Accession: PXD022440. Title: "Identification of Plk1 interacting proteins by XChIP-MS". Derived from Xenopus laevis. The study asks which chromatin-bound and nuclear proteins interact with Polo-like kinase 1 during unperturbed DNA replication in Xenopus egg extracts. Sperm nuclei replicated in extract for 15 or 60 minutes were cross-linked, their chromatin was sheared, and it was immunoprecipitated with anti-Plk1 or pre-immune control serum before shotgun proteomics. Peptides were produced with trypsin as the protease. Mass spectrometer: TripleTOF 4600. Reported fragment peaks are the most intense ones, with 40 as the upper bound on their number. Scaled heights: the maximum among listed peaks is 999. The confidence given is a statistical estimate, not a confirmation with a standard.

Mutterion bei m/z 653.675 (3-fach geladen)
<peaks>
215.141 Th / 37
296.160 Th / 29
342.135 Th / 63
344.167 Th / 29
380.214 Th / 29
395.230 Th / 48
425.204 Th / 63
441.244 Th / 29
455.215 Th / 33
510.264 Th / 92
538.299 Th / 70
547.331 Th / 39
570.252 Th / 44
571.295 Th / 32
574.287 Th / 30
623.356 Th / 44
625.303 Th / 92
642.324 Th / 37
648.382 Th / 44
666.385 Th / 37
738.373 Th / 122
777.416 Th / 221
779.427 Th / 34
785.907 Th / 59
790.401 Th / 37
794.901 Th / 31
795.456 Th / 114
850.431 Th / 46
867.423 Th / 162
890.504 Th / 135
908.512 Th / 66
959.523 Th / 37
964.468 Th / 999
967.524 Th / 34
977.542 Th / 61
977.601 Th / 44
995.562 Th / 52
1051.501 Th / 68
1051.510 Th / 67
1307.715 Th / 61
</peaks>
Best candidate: ELKPPTELSPEDLDTFK
Probability: 99%
Also possible: none
PTMs: none; Molecular formula: C88H139N19O31; Calculated monoisotopic mass: 1957.9884 Da; Matched intensity: 76%; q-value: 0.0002; Source protein: MICOS complex subunit MIC60 (immt.L, A0A974DWF5); Position in protein: 683-699
Peak identities: 964.468 (y8) | 777.416 (b7-18) | 867.423 (y7) | 890.504 (b8-18) | 738.373 (y6) | 510.264 (y4) | 538.299 (b10-17^2+) | 1051.501 (y9) | 908.512 (b8) | 342.135 (internal PED) | 425.204 (y7-18^2+) | 977.542 (b9-18) | 995.562 (b9) | 395.230 (y3) | 850.431 (y15-17^2+) | 648.382 (b6-18) | 547.331 (b5-18) | 215.141 (a2) | 666.385 (b6) | 455.215 (internal PEDL) | 794.901 (y14^2+) | 574.287 (y10-17^2+) | 296.160 (internal PPT)